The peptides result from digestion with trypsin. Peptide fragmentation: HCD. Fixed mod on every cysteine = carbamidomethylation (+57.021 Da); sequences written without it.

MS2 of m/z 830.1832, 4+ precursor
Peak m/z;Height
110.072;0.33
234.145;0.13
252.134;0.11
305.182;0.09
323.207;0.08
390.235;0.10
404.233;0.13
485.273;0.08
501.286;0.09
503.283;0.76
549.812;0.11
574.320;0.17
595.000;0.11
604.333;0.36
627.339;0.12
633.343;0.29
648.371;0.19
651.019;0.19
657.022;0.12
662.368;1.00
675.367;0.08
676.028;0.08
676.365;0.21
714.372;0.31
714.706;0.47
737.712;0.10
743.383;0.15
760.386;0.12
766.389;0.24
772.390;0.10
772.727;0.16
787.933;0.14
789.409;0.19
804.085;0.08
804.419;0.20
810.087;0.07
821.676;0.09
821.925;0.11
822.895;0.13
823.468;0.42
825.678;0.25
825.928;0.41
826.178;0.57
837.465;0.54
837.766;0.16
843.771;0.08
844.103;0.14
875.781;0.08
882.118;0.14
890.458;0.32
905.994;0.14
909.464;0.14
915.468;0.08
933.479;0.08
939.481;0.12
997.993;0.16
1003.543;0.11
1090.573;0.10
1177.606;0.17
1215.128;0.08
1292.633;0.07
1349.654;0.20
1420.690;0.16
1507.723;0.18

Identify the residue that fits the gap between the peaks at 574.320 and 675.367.
A difference of 101.047 is observed; it matches threonine (T), residue mass 101.048.

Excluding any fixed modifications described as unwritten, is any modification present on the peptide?
Modifications to report: none.

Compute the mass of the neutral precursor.
With 1.00728 as the proton mass, (m/z − 1.00728) × 4 = 3316.704 Da.

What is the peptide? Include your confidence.
- PRNRPSVPPPPQPPGVHSAGDSSLTNTAPTASK | 99%

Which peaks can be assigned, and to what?
b12++ = 662.368 | y5 = 503.283 | prec-NH3++++ isotope = 826.178 | b16++ = 837.465 | b21+++ isotope = 714.706 | prec-NH3++++ = 825.928 | b17+++ = 604.333 | H immonium = 110.072 | y9 = 890.458 | b21+++ = 714.372 | b18+++ = 633.343 | prec-H2O++++ = 825.678 | y14 = 1349.654 | y8 = 789.409 | y16 = 1507.723 | y6 = 574.320 | y12 = 1177.606 | y21++ = 997.993 | y15 = 1420.690 | b23+++ isotope = 772.727 | b22+++ = 743.383 | b25+++ isotope = 844.103 | b15++ = 787.933 | b17++ = 905.994 | y17++ = 822.895 | y2 = 234.145 | b7++ = 404.233 | b19+++ = 657.022 | int PPG = 252.134 | b10++ = 549.812 | y10 = 1003.543 | y11 = 1090.573 | b23+++ = 772.390 | y3 = 305.182 | b9++ = 501.286 | b27+++ = 915.468 | b20+++ = 676.028 | y5-H2O = 485.273 | b25+++ = 843.771 | y7 = 675.367 | y13 = 1292.633 | b24+++ = 810.087